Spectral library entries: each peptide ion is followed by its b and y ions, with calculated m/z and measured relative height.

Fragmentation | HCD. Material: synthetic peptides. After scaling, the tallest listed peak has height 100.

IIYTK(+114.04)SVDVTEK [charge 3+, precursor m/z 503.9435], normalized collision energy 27
(147.1128 5) <y1>
(227.1754 30) <b2>
(276.1554 4) <y2>
(377.2031 14) <y3>
(390.2387 3) <b3>
(476.2715 12) <y4>
(491.2864 1) <b4>
(510.2720 24) <y8++>
(560.7958 35) <y9++>
(591.2985 35) <y5>
(642.3275 100) <y10++>
(690.3668 20) <y6>
(698.8696 19) <y11++>
(777.3989 41) <y7>
(820.4564 1) <b6>
(1019.5367 13) <y8>
(1120.5845 6) <y9>

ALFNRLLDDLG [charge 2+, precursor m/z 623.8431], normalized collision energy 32
(185.1284 13) <b2>
(189.1234 13) <y2>
(358.2161 4) <b6++>
(602.3409 10) <b5>
(715.4250 8) <b6>
(828.5090 15) <b7>
(915.4894 9) <y8>
(943.5359 14) <b8>
(1058.5629 100) <b9>
(1062.5579 26) <y9>

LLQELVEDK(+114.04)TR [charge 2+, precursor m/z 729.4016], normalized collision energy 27
(175.1190 6) <y1>
(227.1754 18) <b2>
(276.1666 6) <y2>
(355.2340 21) <b3>
(431.2249 3) <y6++>
(484.2766 32) <b4>
(487.7669 2) <y7++>
(518.3045 14) <y3>
(597.3607 19) <b5>
(616.3175 32) <y9++>
(633.3315 30) <y4>
(672.8595 17) <y10++>
(696.4291 9) <b6>
(762.3741 89) <y5>
(825.4716 3) <b7>
(861.4424 100) <y6>
(940.4986 2) <b8>
(974.5266 62) <y7>
(1103.5691 61) <y8>
(1182.6365 2) <b9>
(1231.6277 29) <y9>
(1344.7118 2) <y10>

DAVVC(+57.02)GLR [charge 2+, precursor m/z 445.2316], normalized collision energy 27
(175.1190 3) <y1>
(187.0713 36) <b2>
(253.1312 2) <y4++>
(286.1397 25) <b3>
(302.6654 6) <y5++>
(345.2245 11) <y3>
(352.1996 5) <y6++>
(385.2082 3) <b4>
(505.2551 64) <y4>
(604.3235 100) <y5>
(703.3920 32) <y6>

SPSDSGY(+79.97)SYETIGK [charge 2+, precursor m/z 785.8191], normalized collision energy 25
(147.1128 8) <y1>
(185.0921 37) <b2>
(204.1343 57) <y2>
(272.1241 8) <b3>
(317.2183 13) <y3>
(387.1510 33) <b4>
(418.2660 36) <y4>
(474.1831 25) <b5>
(547.3086 8) <y5>
(592.7472 12) <y10++>
(693.7767 12) <y12++>
(742.3030 100) <y13++>
(774.2342 13) <b7>
(797.4039 33) <y7>
(1040.4336 23) <y8>
(1097.4551 51) <y9>
(1153.3722 9) <b10>
(1184.4871 62) <y10>
(1254.4198 13) <b11>
(1299.5140 52) <y11>
(1367.5039 11) <b12>
(1386.5461 59) <y12>

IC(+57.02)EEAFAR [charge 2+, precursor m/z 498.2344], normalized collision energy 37
(175.1190 49) <y1>
(246.1561 14) <y2>
(274.1220 15) <b2>
(393.2245 18) <y3>
(403.1646 2) <b3>
(441.6924 1) <y7++>
(464.2616 53) <y4>
(593.3042 67) <y5>
(722.3468 100) <y6>
(882.3774 95) <y7>

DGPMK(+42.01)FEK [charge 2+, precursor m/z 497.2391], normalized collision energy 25
(147.1128 12) <y1>
(173.0557 6) <b2>
(270.1085 6) <b3>
(276.1554 6) <y2>
(401.1489 1) <b4>
(411.2149 100) <y6++>
(423.2238 16) <y3>
(439.7257 18) <y7++>
(571.2545 4) <b5>
(593.3293 24) <y4>
(718.3229 2) <b6>
(724.3698 18) <y5>
(821.4226 15) <y6>
(847.3655 2) <b7>

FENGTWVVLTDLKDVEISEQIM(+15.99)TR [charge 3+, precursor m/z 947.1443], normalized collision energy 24
(175.1190 11) <y1>
(276.1666 11) <y2>
(277.1183 78) <b2>
(391.1612 17) <b3>
(423.2020 22) <y3>
(448.1827 11) <b4>
(536.2861 11) <y4>
(549.2303 17) <b5>
(664.3447 22) <y5>
(732.8718 6) <y12++>
(735.3097 11) <b6>
(789.4138 17) <y13++>
(793.3873 28) <y6>
(809.9092 6) <b14++>
(834.3781 17) <b7>
(846.9273 17) <y14++>
(880.4193 61) <y7>
(897.4511 39) <y15++>
(923.9647 11) <b16++>
(933.4465 22) <b8>
(953.9932 44) <y16++>
(980.5068 6) <b17++>
(993.5034 22) <y8>
(1003.5273 61) <y17++>
(1053.0615 50) <y18++>
(1122.5459 28) <y9>
(1147.5782 39) <b10>
(1196.6250 11) <y20++>
(1221.6144 11) <y10>
(1225.1357 11) <y21++>
(1282.1572 39) <y22++>
(1282.6331 100) <b22++>

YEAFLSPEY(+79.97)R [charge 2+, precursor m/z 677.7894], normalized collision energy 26
(175.1190 3) <y1>
(293.1132 43) <b2>
(364.1503 39) <b3>
(418.1486 5) <y2>
(422.6837 1) <y6++>
(496.2179 1) <y7++>
(511.2187 12) <b4>
(531.7365 4) <y8++>
(624.3028 7) <b5>
(644.2440 53) <y4>
(711.3348 3) <b6>
(731.2760 100) <y5>
(844.3600 49) <y6>
(991.4285 32) <y7>
(1062.4656 45) <y8>
(1191.5082 3) <y9>